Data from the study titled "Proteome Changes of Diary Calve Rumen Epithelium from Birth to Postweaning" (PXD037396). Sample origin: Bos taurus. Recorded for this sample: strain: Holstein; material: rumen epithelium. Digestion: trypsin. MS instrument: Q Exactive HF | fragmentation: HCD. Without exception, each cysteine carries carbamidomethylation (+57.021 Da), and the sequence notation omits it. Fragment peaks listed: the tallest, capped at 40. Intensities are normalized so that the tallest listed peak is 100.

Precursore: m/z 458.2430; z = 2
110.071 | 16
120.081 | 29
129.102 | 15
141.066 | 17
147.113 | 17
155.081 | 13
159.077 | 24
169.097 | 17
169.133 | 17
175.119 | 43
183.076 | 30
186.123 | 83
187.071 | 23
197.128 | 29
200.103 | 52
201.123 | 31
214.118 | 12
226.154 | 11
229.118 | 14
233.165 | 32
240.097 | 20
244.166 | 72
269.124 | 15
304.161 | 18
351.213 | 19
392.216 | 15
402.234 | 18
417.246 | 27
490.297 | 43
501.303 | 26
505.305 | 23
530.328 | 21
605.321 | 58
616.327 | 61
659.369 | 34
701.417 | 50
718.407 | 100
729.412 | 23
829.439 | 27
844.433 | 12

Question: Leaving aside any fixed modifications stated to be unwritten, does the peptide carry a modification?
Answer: No.

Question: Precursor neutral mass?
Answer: The calculation (m/z − 1.00728) × 2 returns 914.471 Da.

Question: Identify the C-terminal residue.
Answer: Lysine, written K.

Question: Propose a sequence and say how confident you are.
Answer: ADIDVSAPK
Conf.: 98%
Alternatives: none in contention

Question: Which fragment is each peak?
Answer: y2 = 244.166; y6 = 616.327; y5 = 501.303; a2 = 159.077; b2 = 187.071; y7 = 729.412; y4 = 402.234; y1 = 147.113; y1-H2O = 129.102; y8 = 844.433; y2-H2O = 226.154

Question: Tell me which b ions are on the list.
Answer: b2.

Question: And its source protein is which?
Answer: AHNAK nucleoprotein (AHNAK, A0A3Q1NE82), residues 2717 to 2725.